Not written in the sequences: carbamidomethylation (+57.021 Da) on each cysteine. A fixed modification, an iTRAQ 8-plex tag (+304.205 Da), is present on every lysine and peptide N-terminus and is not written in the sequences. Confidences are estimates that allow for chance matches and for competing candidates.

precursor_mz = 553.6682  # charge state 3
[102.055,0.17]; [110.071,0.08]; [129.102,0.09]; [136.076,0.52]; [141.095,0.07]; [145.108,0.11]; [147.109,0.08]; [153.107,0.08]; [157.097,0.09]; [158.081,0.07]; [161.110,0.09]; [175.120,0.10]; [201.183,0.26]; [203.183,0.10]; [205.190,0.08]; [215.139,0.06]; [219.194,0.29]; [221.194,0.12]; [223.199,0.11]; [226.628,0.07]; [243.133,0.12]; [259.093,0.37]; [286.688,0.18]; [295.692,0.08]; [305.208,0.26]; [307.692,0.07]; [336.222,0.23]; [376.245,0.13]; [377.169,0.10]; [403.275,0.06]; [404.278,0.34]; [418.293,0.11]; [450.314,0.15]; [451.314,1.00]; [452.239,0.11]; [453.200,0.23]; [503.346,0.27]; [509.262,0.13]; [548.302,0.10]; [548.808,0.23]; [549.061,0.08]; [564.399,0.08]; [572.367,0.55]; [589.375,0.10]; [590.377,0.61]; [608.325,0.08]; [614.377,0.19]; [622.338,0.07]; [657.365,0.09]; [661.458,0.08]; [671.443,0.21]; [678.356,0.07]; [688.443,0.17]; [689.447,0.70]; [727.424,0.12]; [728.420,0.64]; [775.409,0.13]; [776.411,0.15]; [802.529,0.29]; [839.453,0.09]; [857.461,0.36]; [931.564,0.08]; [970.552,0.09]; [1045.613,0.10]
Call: VVSVLEGGYK
Confidence in the match: 99%
Theoretical neutral mass: 1657.9864 Da | Intensity explained: 54% | Bonds covered: 8 of 9 | Species: Phaeodactylum tricornutum | Residues whose order the peaks leave open: none
Fragment ions: 451.31 is y1 | 614.38 is y2 | 307.69 is y2^2 | 728.42 is y4 | 857.46 is y5 | 970.55 is y6 | 404.28 is b1 | 503.35 is b2 | 590.38 is b3 | 689.45 is b4 | 802.53 is b5 | 931.56 is b6 | 1045.61 is b8 | 839.45 is y5-H2O | 572.37 is b3-H2O | 215.14 is internal-LE-CO | 243.13 is internal-LE | 102.06 is imm E | 136.08 is imm Y | 305.21 is cleaved tag

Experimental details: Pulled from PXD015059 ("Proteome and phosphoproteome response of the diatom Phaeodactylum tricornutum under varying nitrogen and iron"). Biological source: Phaeodactylum tricornutum. Trypsin digestion, iTRAQ 8-plex labelling, fractionation, IMAC phosphopeptide enrichment for phospho runs, LC-MS/MS on LTQ Orbitrap Velos or Velos Pro. Experimental condition: material: cells. The peptides come from proteins digested with trypsin. Spectra from LTQ Orbitrap Velos.